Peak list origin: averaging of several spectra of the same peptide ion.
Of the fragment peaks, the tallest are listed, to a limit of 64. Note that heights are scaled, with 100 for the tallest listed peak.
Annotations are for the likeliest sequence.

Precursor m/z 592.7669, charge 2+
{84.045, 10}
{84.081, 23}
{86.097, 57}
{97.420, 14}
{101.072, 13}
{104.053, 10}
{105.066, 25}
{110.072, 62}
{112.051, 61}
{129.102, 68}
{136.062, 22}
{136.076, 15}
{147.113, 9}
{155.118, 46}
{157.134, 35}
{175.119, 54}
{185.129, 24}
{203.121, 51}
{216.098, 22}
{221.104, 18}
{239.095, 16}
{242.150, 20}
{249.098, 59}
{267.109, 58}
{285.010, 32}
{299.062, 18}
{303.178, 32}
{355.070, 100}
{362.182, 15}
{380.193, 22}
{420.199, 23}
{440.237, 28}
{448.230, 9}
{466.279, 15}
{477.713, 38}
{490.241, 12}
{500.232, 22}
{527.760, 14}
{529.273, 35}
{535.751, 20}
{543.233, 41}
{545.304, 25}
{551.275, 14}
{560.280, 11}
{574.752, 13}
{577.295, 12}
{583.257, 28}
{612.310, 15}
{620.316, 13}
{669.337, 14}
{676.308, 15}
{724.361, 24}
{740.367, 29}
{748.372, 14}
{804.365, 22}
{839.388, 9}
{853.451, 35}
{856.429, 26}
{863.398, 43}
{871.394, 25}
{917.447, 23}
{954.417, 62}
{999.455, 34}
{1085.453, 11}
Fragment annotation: 175.12 = y1 +R, 303.18 = y2 +Q, 440.24 = y3 +H, 577.30 = y4 +H, 724.36 = y5 +F, 839.39 = y6 +D, 420.20 = y6++, 954.42 = y7 +N[+0.9840], 477.71 = y7++, 1085.45 = y8 +M, 543.23 = y8++, 203.12 = a2, 84.05 = Q-NH3 immonium, 101.07 = Q immonium, 104.05 = M immonium, 110.07 = H immonium
Interpretation: VMN[+0.9840]DFHHQR
Match confidence: 0.99
Modified residues: deamidation on N3 | Molecular formula: C50H73N17O15S | Theoretical neutral mass: 1183.5193 Da | Explained intensity: 27% | Bonds covered: 8 of 8 | Protein's organism: Escherichia coli | Order not shown by the fragments: none

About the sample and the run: Sample organism: Escherichia coli. The spectra were recorded with HCD fragmentation.